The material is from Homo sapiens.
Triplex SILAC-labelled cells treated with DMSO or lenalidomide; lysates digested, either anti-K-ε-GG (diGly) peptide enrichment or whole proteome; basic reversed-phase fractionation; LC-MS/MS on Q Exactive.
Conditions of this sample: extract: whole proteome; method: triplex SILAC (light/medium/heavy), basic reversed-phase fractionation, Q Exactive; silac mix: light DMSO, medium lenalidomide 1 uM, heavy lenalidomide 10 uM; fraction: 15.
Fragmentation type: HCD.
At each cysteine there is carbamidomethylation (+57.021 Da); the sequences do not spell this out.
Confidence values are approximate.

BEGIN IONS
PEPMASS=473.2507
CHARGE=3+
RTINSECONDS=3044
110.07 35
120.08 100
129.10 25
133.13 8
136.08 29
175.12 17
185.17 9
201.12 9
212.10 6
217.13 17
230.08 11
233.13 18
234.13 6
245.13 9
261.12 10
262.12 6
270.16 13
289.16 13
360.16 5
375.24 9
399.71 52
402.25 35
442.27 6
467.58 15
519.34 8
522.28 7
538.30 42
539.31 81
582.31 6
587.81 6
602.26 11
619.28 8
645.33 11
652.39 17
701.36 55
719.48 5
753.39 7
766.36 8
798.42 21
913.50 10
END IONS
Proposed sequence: KDNFNFLHLNR (0.99)
Mods: none | Elemental formula: C64H96N20O17 | Mass error: +2.8 ppm | Matched intensity: 53% | Species: Homo sapiens | Observed mass: 1416.730 Da | Stretches of unproven order: N3-F4
Ions assigned: 175.12 [y1 +R]; 289.16 [y2 +N]; 402.25 [y3 +L]; 539.31 [y4 +H]; 270.16 [y4^2]; 652.39 [y5 +L]; 913.50 [y7 +NF]; 587.81 [y9^2 +NF]; 645.33 [y10^2 +D]; 619.28 [b5]; 766.36 [b6 +F]; 522.28 [y4-NH3]; 602.26 [b5-NH3]; 467.58 [precursor-NH3^3]; 230.08 [DN internal]; 234.13 [NF-CO internal]; 262.12 [NF internal]; 110.07 [imm(H)]; 120.08 [imm(F)]